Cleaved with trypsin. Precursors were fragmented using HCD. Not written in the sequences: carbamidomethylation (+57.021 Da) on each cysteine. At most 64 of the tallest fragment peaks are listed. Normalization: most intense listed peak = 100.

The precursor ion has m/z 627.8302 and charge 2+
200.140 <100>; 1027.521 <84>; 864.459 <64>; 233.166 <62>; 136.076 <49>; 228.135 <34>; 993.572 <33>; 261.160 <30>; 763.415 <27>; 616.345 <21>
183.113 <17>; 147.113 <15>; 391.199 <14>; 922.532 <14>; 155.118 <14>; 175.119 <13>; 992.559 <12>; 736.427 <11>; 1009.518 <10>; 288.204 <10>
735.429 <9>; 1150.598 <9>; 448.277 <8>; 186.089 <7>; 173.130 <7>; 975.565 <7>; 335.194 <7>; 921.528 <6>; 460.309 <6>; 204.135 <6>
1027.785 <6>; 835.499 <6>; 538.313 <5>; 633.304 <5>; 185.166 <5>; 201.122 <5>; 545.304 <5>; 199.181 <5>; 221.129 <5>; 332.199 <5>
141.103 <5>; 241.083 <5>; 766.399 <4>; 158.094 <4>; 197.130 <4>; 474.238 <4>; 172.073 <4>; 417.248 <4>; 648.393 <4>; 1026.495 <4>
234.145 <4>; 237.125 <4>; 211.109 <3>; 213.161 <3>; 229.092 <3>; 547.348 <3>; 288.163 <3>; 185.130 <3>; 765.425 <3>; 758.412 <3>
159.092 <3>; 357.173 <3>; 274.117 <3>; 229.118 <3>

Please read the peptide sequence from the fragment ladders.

At charge 2+, a precursor m/z of 627.8302 gives a neutral mass of 1253.646 Da.

y series, C-terminal residue first, counted from water plus a proton (19.018):
y1 175.119: +156.101 = R
y2 288.204: +113.085 = L/I
y3 417.248: +129.044 = E
y4 545.304: +128.056 = Q
y5 616.345: +71.041 = A
y6 763.415: +147.070 = F
y7 864.459: +101.044 = T
y8 1027.521: +163.062 = Y
MH+ exceeds the last y ion by 227.13, corresponding to a gap that fits A + R, or L/I + N, or Q + V (order open)

b series read N-terminus first; origin at a proton (1.007):
b2 228.135: +227.128 = a gap that fits A + R, or L/I + N, or Q + V (order open)
b3 391.199: +163.064 = Y

Partial sequence: [227.128 Da]YTFAQELR. L is written for L/I.

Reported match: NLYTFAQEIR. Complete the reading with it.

- NL: calculated 227.127, observed 227.128
The whole peptide comes to 1253.640 Da, against 1253.646 measured.

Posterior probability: 99%
Fragment matches: immonium Y (136.076); y1-NH3 (158.094); y1 (175.119); a2 (200.140); b2-NH3 (211.109); b2 (228.135); y2 (288.204); b3 (391.199); y3 (417.248); b4-H2O (474.238); y4 (545.304); y5 (616.345); y6 (763.415); y7 (864.459); y8-H2O (1009.518); y8 (1027.521)
Likely also present: FLASVSTVLTSK, 2+, precursor 626.86. Ions: y1 (147.113); y2 (234.145); b2 (261.160); b3 (332.199); y3 (335.194); y4 (448.277); y5 (547.348); y6 (648.393); y7 (735.429); y9 (921.528); y10 (992.559)